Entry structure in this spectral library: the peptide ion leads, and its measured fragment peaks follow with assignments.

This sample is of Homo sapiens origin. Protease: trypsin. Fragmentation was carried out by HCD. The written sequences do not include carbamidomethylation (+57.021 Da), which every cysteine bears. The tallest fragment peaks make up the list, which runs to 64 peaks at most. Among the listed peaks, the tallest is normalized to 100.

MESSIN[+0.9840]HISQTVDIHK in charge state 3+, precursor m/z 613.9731
110.072 5 H immonium
147.113 3 y1
169.134 7
188.075 8
207.113 3
217.138 14
231.098 6
233.096 31 a2
244.065 2
245.133 7
261.091 43 b2
263.088 2
266.161 2 y2-H2O
284.173 6 y2
310.175 2
348.123 5 b3
360.162 2
397.257 7 y3
409.740 4
512.287 5 y4
589.328 2 y10²⁺
589.825 3 y10²⁺+i
597.973 4
601.962 4
602.297 7
606.275 2 b11-H2O²⁺
607.315 3
607.969 15 parent-H2O³⁺
611.356 3 y5
624.338 4
646.837 5 y11²⁺
653.333 4
654.328 2
690.871 3
703.376 7 y12²⁺
712.400 6 y6
717.356 3
723.412 2
746.895 10 y13²⁺
747.397 10 y13²⁺+i
767.376 3
781.403 12 y14-H2O²⁺
789.920 7
790.411 100 y14²⁺
800.317 2
802.890 5
803.392 6
817.472 2
818.474 3
837.418 2
840.458 2 y7
845.926 10 y15-H2O²⁺
847.916 3
848.439 4
854.435 2
854.932 35 y15²⁺
867.465 4
868.450 3
927.494 12 y8
982.487 24
1040.567 3 y9
1113.519 3
1183.566 3
1296.654 2
Probability correct: 0.99

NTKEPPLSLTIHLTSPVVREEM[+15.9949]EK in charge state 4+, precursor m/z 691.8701
129.102 100 y1-H2O
130.086 13 y1-NH3
147.112 12 y1
171.076 17
181.097 12
183.149 25
188.103 39 a2
195.113 13 int. PP
196.108 12
199.108 17
216.098 27 b2
223.155 24 int. IH-CO
230.149 19 int. TK
240.134 22
251.150 37 int. IH
258.144 14 y2-H2O
298.176 15 int. PLS
308.197 13 int. PPL
326.182 14 b3-H2O
327.166 13 b3-NH3
344.193 14 b3
352.197 13 int. TIH
359.192 13 y3-CH4SO
430.254 26
455.224 28 b4-H2O
456.208 14 b4-NH3
473.234 51 b4
486.796 14
524.266 25 y13³⁺
534.339 31
534.787 15 y9-CH4SO²⁺
566.785 12 y9²⁺
573.810 20
574.062 20
610.302 15 y10²⁺
649.365 35
660.826 35 y11²⁺
685.368 20 y12-CH4SO²⁺
711.061 15
717.368 40 y12²⁺
722.441 20
726.389 12
732.394 24 y19³⁺
737.407 15
743.414 29
753.896 13 y13-CH4SO²⁺
754.403 20 y13-CH4SO²⁺+i
758.743 20
764.745 94 y20³⁺
785.896 37 y13²⁺
802.087 12
842.436 13 y14²⁺
859.499 12
892.966 23 y15²⁺
961.016 16 y17-CH4SO²⁺
993.017 15 y17²⁺
1066.589 21
1068.563 15 y9-CH4SO
1098.082 19 y19²⁺
1132.567 31 y9
1219.586 15 y10
1256.642 25 y11-CH4SO
1320.641 39 y11
1433.716 13 y12
Probability correct: 0.99

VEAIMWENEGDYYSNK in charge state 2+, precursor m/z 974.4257
101.072 6
102.056 7 E immonium
104.053 6 M immonium
110.072 16
120.081 11
129.103 28 y1-H2O
130.087 10 y1-NH3
136.076 10 Y immonium
147.113 14 y1
157.134 12 int. AI-CO
159.092 12 W immonium
173.129 5
175.119 22
185.129 9 int. AI
197.129 8
199.071 5
199.181 8
201.087 8 int. EA
201.124 25 a2
213.087 6
214.119 5
215.139 14
216.098 8 int. EN-CO
226.119 5
227.175 5
229.119 69 b2
231.098 6
241.082 5
243.135 14
244.093 6 int. EN
245.078 10
253.094 6
259.093 7
261.156 9 y2
272.172 6
279.134 5
300.156 100 b3
314.172 12 int. EAI
318.128 6 int. MW
327.131 7
341.182 5
342.124 5
348.188 21 y3
385.245 25 a4
413.241 18 b4
431.195 10
511.252 17 y4
643.230 8
674.315 18 y5
714.267 10
736.380 14
846.364 20 y7
849.399 6
905.440 5
989.579 10
1089.448 25 y9
1132.557 6
1197.693 7
1200.483 5 y10-H2O
1218.493 25 y10
1361.652 5
1404.573 32 y11
1471.748 7
1535.611 26 y12
Probability correct: 0.99